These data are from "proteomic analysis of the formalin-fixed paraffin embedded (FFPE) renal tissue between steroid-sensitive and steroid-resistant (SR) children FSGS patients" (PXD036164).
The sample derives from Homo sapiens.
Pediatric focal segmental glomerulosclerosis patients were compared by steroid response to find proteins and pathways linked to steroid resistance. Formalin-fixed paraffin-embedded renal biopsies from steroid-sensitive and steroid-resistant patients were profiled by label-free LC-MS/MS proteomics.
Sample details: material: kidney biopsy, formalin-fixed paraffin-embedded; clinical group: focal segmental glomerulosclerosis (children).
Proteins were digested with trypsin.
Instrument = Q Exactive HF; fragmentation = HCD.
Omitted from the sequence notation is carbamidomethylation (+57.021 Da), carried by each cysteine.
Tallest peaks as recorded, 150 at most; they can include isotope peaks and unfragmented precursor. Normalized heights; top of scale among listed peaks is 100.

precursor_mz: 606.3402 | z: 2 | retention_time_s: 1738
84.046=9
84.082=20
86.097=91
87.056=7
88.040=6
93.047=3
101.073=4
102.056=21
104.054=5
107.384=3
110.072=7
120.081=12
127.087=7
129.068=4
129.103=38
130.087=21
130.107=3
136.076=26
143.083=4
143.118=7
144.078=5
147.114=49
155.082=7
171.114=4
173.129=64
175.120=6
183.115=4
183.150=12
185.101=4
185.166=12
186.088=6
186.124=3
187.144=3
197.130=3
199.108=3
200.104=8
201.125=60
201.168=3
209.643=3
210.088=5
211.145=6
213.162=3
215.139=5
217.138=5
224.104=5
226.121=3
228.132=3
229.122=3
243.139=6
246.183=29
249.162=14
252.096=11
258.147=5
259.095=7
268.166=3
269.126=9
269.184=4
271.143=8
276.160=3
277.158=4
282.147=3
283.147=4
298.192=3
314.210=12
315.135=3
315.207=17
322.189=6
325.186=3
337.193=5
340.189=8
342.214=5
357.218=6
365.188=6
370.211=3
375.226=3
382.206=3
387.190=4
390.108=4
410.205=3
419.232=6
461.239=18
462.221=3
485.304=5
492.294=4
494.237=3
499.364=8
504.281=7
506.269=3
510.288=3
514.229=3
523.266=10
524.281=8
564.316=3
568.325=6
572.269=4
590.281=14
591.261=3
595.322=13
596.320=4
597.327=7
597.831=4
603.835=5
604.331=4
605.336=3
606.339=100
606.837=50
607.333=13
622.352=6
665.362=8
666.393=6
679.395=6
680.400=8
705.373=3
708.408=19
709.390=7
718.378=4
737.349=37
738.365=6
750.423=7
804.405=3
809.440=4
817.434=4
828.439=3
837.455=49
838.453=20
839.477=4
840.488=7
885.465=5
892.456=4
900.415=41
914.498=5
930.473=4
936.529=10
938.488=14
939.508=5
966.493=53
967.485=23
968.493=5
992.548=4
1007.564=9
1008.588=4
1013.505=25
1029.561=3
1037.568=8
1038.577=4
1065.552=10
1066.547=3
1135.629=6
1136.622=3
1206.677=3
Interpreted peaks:
| m/z | ion |
|---|---|
| 147.114 | y1+ |
| 246.183 | y2+ |
| 375.226 | y3+ |
| 817.434 | y7+ |
| 914.498 | y8+ |
| 185.101 | b1+ |
| 298.192 | b2+ |
| 524.281 | b4+ |
| 595.322 | b5+ |
| 708.408 | b6+ |
| 837.455 | b7+ |
| 419.232 | b7++ |
| 966.493 | b8+ |
| 1065.552 | b9+ |
| 129.103 | y1-H2O+ |
| 130.087 | y1-NH3+ |
| 357.218 | y3-H2O+ |
| 506.269 | b4-H2O+ |
| 1037.568 | a9+ |
| 597.327 | prec-H2O++ |
| 606.339 | prec++ |
| 340.189 | internal LPE |
| 84.046 | Imm-E-H2O |
| 84.082 | Imm-K-NH3 |
| 86.097 | Imm-L/I |
| 102.056 | Imm-E |
| 130.107 | y1-H2O+ iso1 |
| 596.320 | b5+ iso1 |
| 597.831 | prec-H2O++ iso1 |
| 606.837 | prec++ iso1 |
| 838.453 | b7+ iso1 |
| 1038.577 | a9+ iso1 |
| 1066.547 | b9+ iso1 |
Top hit: [Formyl]-RLPEAIEEVK - likely, 75%; or other - unlikely, 25%